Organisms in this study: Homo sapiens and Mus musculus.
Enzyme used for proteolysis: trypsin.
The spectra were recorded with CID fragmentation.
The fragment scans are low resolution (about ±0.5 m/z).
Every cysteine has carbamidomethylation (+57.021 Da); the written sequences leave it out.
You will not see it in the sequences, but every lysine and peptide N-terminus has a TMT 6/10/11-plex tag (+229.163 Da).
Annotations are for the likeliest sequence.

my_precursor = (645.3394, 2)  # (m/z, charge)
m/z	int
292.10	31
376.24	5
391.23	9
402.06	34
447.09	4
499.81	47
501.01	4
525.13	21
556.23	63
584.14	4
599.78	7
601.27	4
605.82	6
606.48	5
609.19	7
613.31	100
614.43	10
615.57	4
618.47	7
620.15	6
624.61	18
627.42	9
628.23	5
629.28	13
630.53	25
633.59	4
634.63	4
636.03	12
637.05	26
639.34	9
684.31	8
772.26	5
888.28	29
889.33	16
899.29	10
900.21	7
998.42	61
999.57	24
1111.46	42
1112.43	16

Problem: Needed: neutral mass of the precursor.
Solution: M = (m/z − 1.00728) × 2 = 1288.664 Da.

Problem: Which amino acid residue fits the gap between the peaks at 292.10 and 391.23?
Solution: The two peaks differ by 99.13; this matches valine (V), residue mass 99.07.

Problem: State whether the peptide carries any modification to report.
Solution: No reportable modification.

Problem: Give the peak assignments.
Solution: 292.10 = y2 | 391.23 = y3 | 402.06 = b2 | 556.23 = b4 | 636.03 = prec-H2O 2+ | 637.05 = prec-NH3 2+ | 684.31 = b5 | 888.28 = y8 | 889.33 = y8 M+1 | 899.29 = b7 | 900.21 = b7 M+1 | 998.42 = b8 | 999.57 = b8 M+1 | 1111.46 = b9 | 1112.43 = b9 M+1

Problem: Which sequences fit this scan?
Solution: TAGPQSQVLC - confident

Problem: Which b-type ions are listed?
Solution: b2, b4, b5, b7, b8 and b9.